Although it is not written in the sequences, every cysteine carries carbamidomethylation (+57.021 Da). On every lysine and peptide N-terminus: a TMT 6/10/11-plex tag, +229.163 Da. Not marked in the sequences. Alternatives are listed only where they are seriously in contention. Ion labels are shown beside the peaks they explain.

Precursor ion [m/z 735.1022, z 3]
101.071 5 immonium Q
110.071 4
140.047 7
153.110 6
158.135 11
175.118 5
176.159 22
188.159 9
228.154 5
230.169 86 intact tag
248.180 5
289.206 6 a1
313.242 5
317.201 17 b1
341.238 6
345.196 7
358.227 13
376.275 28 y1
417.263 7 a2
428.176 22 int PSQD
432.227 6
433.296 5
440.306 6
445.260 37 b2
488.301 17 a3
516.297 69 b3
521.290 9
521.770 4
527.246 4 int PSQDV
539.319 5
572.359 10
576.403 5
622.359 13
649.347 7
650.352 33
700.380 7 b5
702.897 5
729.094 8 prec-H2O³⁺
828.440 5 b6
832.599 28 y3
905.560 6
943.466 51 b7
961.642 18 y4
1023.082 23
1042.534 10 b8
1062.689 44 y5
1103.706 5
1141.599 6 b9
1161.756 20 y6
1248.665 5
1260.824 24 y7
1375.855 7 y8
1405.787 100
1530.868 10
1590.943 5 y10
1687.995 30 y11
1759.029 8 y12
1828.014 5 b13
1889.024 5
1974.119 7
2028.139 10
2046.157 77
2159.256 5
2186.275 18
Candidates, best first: {"SQAPSQDVVTEVKK": 0.99}
Modifications: only the fixed ones
Chemical formula: C88[13C]12H170N21[15N]3O30
Theoretical neutral mass: 2202.2828 Da
Precursor error: +0.9 ppm
Intensity explained: 54%
Backbone bonds with an ion: 12 of 13
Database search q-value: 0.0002
From protein: FK506-binding protein 15-like domain-containing protein (NEMVEDRAFT_v1g245849, A7SKD8)
Precursor neutral mass: 2202.285 Da
Order not shown by the fragments: V12-K13

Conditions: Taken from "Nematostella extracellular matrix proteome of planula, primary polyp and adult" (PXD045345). Sample source (organism): Nematostella vectensis. The sample: material: decellularized mesoglea (extracellular matrix). The proteins underwent trypsin digestion. The spectra were recorded on Q Exactive.